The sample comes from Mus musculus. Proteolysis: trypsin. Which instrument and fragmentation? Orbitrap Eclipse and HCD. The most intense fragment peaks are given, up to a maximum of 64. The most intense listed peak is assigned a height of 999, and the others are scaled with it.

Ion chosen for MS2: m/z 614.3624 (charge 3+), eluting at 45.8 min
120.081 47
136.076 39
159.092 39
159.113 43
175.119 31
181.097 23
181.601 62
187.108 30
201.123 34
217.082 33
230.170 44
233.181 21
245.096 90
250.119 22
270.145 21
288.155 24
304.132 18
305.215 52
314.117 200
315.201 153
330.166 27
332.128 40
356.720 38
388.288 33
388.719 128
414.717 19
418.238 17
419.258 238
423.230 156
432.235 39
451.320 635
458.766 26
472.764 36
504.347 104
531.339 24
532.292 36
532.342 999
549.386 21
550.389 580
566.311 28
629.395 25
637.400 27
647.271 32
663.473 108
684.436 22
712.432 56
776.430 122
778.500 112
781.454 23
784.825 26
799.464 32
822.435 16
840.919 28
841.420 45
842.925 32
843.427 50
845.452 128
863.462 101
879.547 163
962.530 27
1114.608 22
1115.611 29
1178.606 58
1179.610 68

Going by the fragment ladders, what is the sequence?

The precursor sits at m/z 614.3624 with charge 3+, so the neutral mass is 1840.065 Da.

y fragments, read from the C-terminus, starting with one water and one proton (19.018):
y1 451.320: +432.302 = K(+304.21)
y2 550.389: +99.069 = V
y3 663.473: +113.084 = L/I
y4 778.500: +115.027 = D
y5 879.547: +101.047 = T
MH+ exceeds the last y ion by 961.53, corresponding to residues not identified by this step

b series from the N-terminal end, starting value H+ (1.007):
b1 419.258: +418.251 = N with the terminal +304.21
b2 532.342: +113.084 = L/I
b3 629.395: +97.053 = P
b4 776.430: +147.035 = M(+15.99)
b5 863.462: +87.032 = S
b6 962.530: +99.068 = V
b8 1178.606: +216.076 = a mass that would fit D + T, or E + S
From the final b ion to the full peptide (MH+, water subtracted): 644.46 = residues not identified by this step

The peptide (tmtpro)-NLPM(ox)SVTDIVK(tmtpro) is the match, with a theoretical mass of 1840.063 Da. The steps do not tell L from I, so the letters chosen there are not shown by the ladders.

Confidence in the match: 0.99
Ions assigned:
y1 451.320
y2 550.389
y3 663.473
y4 778.500
y5 879.547
b1 419.258
b2 532.342
b3 629.395
b4 776.430
b5 863.462
b6 962.530
b8 1178.606
b4-64 712.432
b5-64 799.464
b5-18 845.452
b8-64 1114.608
a2 504.347
int. SV-28 159.113
int. SV 187.108
int. VT 201.123
int. TD 217.082
int. PM(ox) 245.096
int. SVT-18 270.145
int. SVT 288.155
int. PM(ox)S-18 314.117
int. TDI 330.166
int. PM(ox)S 332.128
int. PM(ox)SVTD 647.271
cleaved tag 305.215
b8-64 M+1 1115.611
b8 M+1 1179.610